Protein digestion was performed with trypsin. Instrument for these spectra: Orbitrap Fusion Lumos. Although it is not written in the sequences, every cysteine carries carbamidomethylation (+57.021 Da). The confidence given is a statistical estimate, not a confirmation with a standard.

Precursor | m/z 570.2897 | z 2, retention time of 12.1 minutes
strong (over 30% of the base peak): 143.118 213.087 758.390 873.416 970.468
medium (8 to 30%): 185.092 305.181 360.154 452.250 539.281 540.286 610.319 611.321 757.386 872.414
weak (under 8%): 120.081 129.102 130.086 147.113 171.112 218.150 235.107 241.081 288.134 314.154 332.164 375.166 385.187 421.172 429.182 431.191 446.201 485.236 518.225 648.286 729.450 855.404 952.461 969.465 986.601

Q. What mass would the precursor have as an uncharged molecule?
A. 1138.565 Da, i.e. (m/z − 1.00728) × 2.

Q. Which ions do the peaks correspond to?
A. 147.113 (y1 +K); 218.150 (y2 +A); 305.181 (y3 +S); 452.250 (y4 +F); 539.281 (y5 +S); 610.319 (y6 +A); 757.386 (y7 +F); 872.414 (y8 +D); 969.465 (y9 +P); 485.236 (y9 2+); 171.112 (b2 +GL); 129.102 (y1-H2O); 130.086 (y1-NH3); 143.118 (a2); 360.154 (internal PDF); 421.172 (internal DFAS); 431.191 (internal PDFA); 518.225 (internal PDFAS); 120.081 (F immonium)

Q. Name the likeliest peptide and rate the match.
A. GLPDFASFSAK (0.99)

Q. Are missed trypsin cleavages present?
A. No missed sites.

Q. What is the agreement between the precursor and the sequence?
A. With a calculated m/z of 570.2902, the error comes to -0.9 ppm.

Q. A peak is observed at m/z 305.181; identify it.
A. The signal at m/z 305.181 corresponds to y3, namely the last 3 residues (SAK), charge 1+.

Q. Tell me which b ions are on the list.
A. b2.